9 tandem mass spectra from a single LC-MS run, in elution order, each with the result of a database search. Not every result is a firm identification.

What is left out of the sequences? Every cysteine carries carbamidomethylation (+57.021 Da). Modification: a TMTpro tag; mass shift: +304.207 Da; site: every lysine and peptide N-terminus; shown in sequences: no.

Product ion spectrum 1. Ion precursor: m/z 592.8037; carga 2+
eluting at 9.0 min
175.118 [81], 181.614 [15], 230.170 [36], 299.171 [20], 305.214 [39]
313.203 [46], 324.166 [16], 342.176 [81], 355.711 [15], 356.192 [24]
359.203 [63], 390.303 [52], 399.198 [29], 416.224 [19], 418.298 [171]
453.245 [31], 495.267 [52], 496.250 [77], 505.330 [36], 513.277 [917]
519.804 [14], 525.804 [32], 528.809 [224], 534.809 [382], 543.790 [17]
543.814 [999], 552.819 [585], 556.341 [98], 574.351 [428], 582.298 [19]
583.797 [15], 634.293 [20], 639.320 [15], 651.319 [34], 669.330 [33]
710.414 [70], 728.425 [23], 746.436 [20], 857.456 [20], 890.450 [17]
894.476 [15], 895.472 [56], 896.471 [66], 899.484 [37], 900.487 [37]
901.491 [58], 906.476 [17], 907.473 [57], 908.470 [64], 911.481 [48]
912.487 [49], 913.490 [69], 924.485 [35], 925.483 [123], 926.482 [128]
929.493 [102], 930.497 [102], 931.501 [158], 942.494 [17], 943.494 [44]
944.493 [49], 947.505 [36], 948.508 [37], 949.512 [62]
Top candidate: LSS[Phospho]PGPSR (secure)
Annotation: [(175.118, "y1"), (359.203, "y3"), (416.224, "y4"), (513.277, "y5"), (418.298, "b1"), (505.330, "b2"), (342.176, "y3-17"), (399.198, "y4-17"), (495.267, "y5-18"), (496.250, "y5-17"), (582.298, "y6-98"), (669.330, "y7-98"), (574.351, "b3-98"), (728.425, "b5-98"), (390.303, "a1"), (543.814, "p-98^2"), (583.797, "p-18^2"), (305.214, "cleaved tag")]

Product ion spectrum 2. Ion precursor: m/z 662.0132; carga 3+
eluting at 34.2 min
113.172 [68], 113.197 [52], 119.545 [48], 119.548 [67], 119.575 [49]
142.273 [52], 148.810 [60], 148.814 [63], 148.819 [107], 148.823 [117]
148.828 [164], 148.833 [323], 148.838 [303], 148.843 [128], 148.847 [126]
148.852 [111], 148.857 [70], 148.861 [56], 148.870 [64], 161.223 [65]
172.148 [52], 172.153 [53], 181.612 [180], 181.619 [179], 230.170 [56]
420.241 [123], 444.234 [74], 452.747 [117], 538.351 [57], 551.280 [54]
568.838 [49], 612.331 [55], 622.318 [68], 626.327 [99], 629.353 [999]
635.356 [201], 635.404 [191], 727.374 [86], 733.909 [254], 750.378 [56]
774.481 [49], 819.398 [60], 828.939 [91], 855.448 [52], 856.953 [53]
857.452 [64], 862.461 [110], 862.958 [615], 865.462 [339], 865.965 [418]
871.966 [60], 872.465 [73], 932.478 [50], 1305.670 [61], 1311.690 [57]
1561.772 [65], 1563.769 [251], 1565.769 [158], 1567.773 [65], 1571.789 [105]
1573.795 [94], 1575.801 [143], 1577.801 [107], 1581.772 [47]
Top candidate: DMAQS[Phospho]IYRPSK (secure)
Annotation: [(538.351, "y2"), (635.404, "y3"), (420.241, "b1"), (551.280, "b2"), (622.318, "b3"), (750.378, "b4"), (774.481, "y4-17"), (568.838, "y7-98^2"), (733.909, "y10-98^2"), (819.398, "b5-98"), (932.478, "b6-98"), (626.327, "b8-98^2"), (629.353, "p-98^3")]

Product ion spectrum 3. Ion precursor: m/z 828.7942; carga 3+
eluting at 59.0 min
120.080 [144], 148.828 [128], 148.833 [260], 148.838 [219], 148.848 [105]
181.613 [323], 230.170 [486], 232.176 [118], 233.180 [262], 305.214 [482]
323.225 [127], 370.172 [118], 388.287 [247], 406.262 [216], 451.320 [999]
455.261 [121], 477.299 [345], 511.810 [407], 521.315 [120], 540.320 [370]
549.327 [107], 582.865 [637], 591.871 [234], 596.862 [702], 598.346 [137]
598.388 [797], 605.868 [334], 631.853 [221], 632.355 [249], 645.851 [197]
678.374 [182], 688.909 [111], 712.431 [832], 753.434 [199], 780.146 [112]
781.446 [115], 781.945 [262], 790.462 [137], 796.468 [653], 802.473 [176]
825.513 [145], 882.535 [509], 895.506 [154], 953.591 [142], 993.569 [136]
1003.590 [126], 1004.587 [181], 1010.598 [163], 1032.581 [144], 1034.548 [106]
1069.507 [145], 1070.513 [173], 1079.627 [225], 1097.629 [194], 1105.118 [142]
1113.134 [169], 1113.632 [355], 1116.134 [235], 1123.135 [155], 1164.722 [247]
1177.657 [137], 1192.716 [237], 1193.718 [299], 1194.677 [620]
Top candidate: TKDS[Phospho]GLPSQGLNFK (secure)
Annotation: [(451.320, "y1"), (598.388, "y2"), (712.431, "y3"), (825.513, "y4"), (882.535, "y5"), (1010.598, "y6"), (1097.629, "y7"), (1194.677, "y8"), (406.262, "b1"), (953.591, "b3"), (477.299, "b3^2"), (645.851, "b6^2"), (993.569, "y6-17"), (1177.657, "y8-17"), (511.810, "b4-98^2"), (1079.627, "b5-98"), (540.320, "b5-98^2"), (1192.716, "b6-98"), (596.862, "b6-98^2"), (688.909, "b8-98^2"), (781.446, "b10-98^2"), (370.172, "PSQG internal"), (120.080, "immonium F"), (305.214, "cleaved tag"), (1193.718, "b6-98 isotope")]

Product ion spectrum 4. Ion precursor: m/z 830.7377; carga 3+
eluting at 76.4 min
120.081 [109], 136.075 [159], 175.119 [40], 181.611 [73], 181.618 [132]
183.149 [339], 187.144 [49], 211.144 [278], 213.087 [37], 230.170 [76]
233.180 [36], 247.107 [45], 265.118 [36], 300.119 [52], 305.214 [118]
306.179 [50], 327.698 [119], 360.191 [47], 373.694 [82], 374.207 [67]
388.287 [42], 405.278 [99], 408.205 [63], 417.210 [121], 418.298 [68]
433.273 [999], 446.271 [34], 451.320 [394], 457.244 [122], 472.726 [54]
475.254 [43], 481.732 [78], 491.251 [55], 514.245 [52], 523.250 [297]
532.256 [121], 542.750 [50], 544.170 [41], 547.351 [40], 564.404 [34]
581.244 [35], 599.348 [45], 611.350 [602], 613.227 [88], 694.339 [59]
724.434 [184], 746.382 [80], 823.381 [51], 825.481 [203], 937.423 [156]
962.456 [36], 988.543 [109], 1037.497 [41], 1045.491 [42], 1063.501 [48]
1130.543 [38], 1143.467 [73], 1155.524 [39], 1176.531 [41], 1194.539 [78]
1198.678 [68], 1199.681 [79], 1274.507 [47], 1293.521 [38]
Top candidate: QPS[Phospho]M[Oxidation]SETMPLYTLCK (probable) / QPSM[Oxidation]S[Phospho]ETMPLYTLCK (outside chance)
Annotation (first sequence): [(451.320, "y1"), (611.350, "y2"), (306.179, "y2^2"), (724.434, "y3"), (825.481, "y4"), (988.543, "y5"), (1198.678, "y7"), (433.273, "b1"), (599.348, "b3-98"), (746.382, "b4-98"), (962.456, "b6-98"), (1063.501, "b7-98"), (1143.467, "b7-18"), (1194.539, "b8-98"), (1274.507, "b8-18"), (405.278, "a1"), (183.149, "PL-28 internal"), (211.144, "PL internal"), (247.107, "YT-18 internal"), (265.118, "YT internal"), (374.207, "PLY internal"), (475.254, "PLYT internal"), (136.075, "immonium Y"), (305.214, "cleaved tag"), (1199.681, "y7 isotope")]

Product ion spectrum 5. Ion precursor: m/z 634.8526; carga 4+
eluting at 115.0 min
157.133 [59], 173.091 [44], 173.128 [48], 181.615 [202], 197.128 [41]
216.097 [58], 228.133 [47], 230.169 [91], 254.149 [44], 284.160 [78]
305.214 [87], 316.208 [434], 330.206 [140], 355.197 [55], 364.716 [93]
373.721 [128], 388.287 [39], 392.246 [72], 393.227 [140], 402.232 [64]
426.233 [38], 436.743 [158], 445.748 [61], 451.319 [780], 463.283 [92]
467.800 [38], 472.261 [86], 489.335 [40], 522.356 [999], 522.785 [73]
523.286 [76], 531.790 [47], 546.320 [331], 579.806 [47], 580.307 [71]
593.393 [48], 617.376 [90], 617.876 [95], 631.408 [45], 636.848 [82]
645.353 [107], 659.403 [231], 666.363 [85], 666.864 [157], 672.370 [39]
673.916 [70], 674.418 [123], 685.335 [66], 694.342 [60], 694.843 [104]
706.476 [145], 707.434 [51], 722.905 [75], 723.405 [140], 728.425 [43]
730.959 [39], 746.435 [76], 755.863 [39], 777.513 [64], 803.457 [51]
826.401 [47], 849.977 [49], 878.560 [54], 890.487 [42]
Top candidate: SAT[Phospho]LSGSATNLASLTAALAK (secure)
Annotation: [(451.319, "y1"), (522.356, "y2"), (706.476, "y4"), (777.513, "y5"), (878.560, "y6"), (392.246, "b1"), (463.283, "b2"), (546.320, "b3-98"), (659.403, "b4-98"), (746.435, "b5-98"), (826.401, "b5-18"), (803.457, "b6-98"), (890.487, "b7-98"), (173.091, "AT internal"), (216.097, "TN internal"), (228.133, "NL internal"), (305.214, "cleaved tag")]

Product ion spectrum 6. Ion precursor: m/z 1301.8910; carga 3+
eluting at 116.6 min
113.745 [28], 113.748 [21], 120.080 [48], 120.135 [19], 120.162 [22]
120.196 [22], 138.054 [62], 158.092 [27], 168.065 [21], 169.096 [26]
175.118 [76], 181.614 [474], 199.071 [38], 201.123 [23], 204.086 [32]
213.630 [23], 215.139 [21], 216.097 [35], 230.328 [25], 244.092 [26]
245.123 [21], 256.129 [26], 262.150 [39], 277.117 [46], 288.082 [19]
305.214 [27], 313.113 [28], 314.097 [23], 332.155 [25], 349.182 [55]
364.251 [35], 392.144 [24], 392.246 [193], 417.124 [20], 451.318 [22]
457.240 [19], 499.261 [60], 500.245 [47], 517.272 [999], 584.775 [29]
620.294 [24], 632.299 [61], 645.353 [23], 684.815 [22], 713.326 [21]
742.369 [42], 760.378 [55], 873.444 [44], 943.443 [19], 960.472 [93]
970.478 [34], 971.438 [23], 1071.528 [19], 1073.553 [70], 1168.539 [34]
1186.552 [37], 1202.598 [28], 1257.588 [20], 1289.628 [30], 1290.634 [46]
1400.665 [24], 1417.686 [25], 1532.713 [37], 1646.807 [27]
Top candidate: SPSS[Phospho]DLDT[Phospho]DAEGDDFELLDQSELSQLDPASSR (uncertain) / SPS[Phospho]SDLDT[Phospho]DAEGDDFELLDQSELSQLDPASSR (uncertain)
Annotation (first sequence): [(175.118, "y1"), (262.150, "y2"), (349.182, "y3"), (517.272, "y5"), (632.299, "y6"), (873.444, "y8"), (960.472, "y9"), (1073.553, "y10"), (1202.598, "y11"), (1289.628, "y12"), (1417.686, "y13"), (1532.713, "y14"), (392.246, "b1"), (971.438, "b6"), (158.092, "y1-17"), (245.123, "y2-17"), (332.155, "y3-17"), (499.261, "y5-18"), (500.245, "y5-17"), (943.443, "y9-17"), (1400.665, "y13-17"), (645.353, "b4-98"), (760.378, "b5-98"), (364.251, "a1"), (169.096, "PA internal"), (201.123, "LS internal"), (216.097, "QS internal"), (244.092, "DQ internal"), (256.129, "PAS internal"), (277.117, "FE internal"), (288.082, "GDD internal"), (392.144, "DFE internal"), (417.124, "EGDD internal"), (120.080, "immonium F"), (305.214, "cleaved tag"), (1290.634, "y12 isotope")]

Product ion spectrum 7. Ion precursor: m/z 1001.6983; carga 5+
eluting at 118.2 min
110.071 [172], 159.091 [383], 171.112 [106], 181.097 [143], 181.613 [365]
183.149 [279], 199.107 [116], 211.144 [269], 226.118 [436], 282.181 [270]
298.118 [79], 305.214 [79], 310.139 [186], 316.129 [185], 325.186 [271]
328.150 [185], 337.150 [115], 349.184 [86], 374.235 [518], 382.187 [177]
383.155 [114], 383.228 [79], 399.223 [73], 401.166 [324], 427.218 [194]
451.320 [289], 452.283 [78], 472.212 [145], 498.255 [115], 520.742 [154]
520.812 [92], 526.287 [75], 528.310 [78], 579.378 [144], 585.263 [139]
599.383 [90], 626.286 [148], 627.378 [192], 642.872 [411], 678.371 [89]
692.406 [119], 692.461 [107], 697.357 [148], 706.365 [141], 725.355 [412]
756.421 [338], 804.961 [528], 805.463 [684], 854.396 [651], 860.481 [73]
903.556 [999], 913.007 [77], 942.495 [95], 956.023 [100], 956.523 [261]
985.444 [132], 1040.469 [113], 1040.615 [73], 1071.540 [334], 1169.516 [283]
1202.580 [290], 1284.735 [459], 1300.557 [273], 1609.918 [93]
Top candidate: S[Phospho]PGVEWEMPLATDSPTSDPTEVVNGISSQPQVPFHPNLQK (probable)
Annotation: [(451.320, "y1"), (579.378, "y2"), (692.461, "y3"), (903.556, "y5"), (452.283, "y5^2"), (1040.615, "y6"), (520.812, "y6^2"), (1284.735, "y8"), (642.872, "y8^2"), (692.406, "y9^2"), (804.961, "y11^2"), (956.023, "y14^2"), (472.212, "b1"), (626.286, "b3"), (725.355, "b4"), (854.396, "b5"), (1040.469, "b6"), (1169.516, "b7"), (1300.557, "b8"), (860.481, "y12-17^2"), (528.310, "b3-98"), (627.378, "b4-98"), (942.495, "b6-98"), (1071.540, "b7-98"), (1202.580, "b8-98"), (697.357, "a4"), (171.112, "GI internal"), (181.097, "PT-18 internal"), (183.149, "PL-28 internal"), (199.107, "PT internal"), (211.144, "PL internal"), (226.118, "QP internal"), (282.181, "PLA internal"), (298.118, "EW-18 internal"), (310.139, "PTE-18 internal"), (316.129, "EW internal"), (325.186, "PQV internal"), (328.150, "PTE internal"), (382.187, "PFH internal"), (383.228, "PLAT internal"), (401.166, "TDSP internal"), (427.218, "PTEV internal"), (498.255, "PLATD internal"), (526.287, "PTEVV internal"), (706.365, "PQVPFH internal"), (110.071, "immonium H"), (159.091, "immonium W"), (305.214, "cleaved tag"), (805.463, "y11^2 isotope")]

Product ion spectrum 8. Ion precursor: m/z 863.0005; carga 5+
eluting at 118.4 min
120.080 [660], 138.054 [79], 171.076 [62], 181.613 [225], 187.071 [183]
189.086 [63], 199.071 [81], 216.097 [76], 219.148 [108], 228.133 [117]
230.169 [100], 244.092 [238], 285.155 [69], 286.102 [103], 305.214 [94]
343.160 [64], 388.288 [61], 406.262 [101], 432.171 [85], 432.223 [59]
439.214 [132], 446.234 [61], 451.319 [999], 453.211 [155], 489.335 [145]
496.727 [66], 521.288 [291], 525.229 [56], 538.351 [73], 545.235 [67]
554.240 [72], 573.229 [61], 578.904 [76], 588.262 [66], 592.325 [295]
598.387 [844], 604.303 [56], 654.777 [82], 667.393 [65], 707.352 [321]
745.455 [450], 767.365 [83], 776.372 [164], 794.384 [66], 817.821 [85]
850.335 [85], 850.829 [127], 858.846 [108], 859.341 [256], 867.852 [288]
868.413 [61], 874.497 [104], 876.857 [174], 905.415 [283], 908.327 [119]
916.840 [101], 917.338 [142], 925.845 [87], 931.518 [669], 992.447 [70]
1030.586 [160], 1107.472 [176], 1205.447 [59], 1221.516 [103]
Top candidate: TDADS[Phospho]ESDNSDNNTIFVQGLGEGVSTDQVGEFFK (favoured) / TDADSES[Phospho]DNSDNNTIFVQGLGEGVSTDQVGEFFK (outside chance)
Annotation (first sequence): [(451.319, "y1"), (598.387, "y2"), (745.455, "y3"), (874.497, "y4"), (931.518, "y5"), (1030.586, "y6"), (406.262, "b1"), (521.288, "b2"), (592.325, "b3"), (707.352, "b4"), (1205.447, "b8"), (776.372, "b5-98"), (905.415, "b6-98"), (992.447, "b7-98"), (1107.472, "b8-98"), (1221.516, "b9-98"), (171.076, "ST-18 internal"), (187.071, "DA internal"), (189.086, "ST internal"), (216.097, "NT internal"), (228.133, "VQ internal"), (244.092, "DQ internal"), (285.155, "VQG internal"), (343.160, "DQV internal"), (432.171, "STDQ internal"), (432.223, "FVQG internal"), (120.080, "immonium F"), (305.214, "cleaved tag")]

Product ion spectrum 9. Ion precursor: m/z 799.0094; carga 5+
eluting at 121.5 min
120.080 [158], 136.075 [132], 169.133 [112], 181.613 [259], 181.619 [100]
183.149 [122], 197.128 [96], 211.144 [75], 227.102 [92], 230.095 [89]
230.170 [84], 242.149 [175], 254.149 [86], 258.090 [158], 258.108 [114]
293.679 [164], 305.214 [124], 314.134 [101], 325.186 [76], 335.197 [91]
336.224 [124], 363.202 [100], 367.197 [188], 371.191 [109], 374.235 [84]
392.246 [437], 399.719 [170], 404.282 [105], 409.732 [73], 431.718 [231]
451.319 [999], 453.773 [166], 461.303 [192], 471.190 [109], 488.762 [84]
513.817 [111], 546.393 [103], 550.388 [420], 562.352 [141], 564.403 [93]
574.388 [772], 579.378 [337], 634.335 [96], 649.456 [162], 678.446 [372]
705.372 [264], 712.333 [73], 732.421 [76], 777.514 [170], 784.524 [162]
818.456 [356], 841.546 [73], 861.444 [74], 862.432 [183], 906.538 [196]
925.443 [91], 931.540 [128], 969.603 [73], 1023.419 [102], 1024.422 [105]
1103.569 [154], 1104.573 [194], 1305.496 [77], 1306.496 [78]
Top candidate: SPPM[Oxidation]ELQPPVS[Phospho]PQQSECNPVGALQELVVQK (uncertain) / SPPM[Oxidation]ELQPPVSPQQS[Phospho]ECNPVGALQELVVQK (outside chance)
Annotation (first sequence): [(451.319, "y1"), (579.378, "y2"), (678.446, "y3"), (777.514, "y4"), (392.246, "b1"), (862.432, "b5"), (1103.569, "b7"), (562.352, "y2-17"), (461.303, "a2"), (242.149, "GAL internal"), (254.149, "PVG internal"), (325.186, "PVGA internal"), (371.191, "ELQ internal"), (471.190, "PPM[Oxidation]E internal"), (712.333, "PPM[Oxidation]ELQ internal"), (305.214, "cleaved tag"), (1104.573, "b7 isotope")]

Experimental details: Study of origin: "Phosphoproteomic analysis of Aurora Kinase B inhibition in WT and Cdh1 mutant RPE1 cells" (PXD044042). Biological source: Homo sapiens. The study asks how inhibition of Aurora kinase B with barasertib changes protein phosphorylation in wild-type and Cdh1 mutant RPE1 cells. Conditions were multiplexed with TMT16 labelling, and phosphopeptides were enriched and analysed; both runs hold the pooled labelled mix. Sample conditions: strain: RPE1; material: cells; tmt mix: wild type and Cdh1 mutant, barasertib and untreated. Proteolysis: trypsin. The peptide ions were fragmented by HCD; the mass spectrometer was Orbitrap Eclipse.